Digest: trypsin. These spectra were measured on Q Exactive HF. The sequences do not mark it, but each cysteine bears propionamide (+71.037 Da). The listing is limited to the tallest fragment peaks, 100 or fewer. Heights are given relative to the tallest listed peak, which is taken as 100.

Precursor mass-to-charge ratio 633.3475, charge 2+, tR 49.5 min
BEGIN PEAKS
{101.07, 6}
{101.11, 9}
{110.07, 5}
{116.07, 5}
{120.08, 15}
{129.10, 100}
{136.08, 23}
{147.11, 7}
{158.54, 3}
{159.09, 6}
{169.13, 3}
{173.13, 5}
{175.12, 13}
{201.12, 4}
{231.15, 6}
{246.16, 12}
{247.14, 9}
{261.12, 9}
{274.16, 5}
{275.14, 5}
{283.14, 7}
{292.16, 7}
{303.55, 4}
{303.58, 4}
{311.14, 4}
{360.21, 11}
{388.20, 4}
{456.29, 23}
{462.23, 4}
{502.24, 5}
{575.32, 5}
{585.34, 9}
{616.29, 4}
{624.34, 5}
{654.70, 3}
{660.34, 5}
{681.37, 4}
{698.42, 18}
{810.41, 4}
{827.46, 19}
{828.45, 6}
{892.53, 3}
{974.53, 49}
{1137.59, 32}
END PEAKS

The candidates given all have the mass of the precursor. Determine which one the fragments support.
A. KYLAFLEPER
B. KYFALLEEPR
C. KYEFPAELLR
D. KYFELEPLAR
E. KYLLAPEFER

Answer D: KYFELEPLAR. Ion types: b and y; matched: 4 for A, 5 for B, 5 for C, 10 for D and 4 for E.

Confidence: high, 99%
Peak annotations: 974.53 (y8+), 1137.59 (y9+), 456.29 (y4+), 136.08 (imm Y), 827.46 (y7+), 698.42 (y6+), 120.08 (imm F), 175.12 (y1+), 246.16 (y2+), 585.34 (y5+), 101.11 (a1+), 283.14 (YF-CO internal), 292.16 (b2+), 275.14 (b2-NH3+), 624.34 (prec-H2O++), 274.16 (b2-H2O+), 311.14 (YF internal), 810.41 (b6+)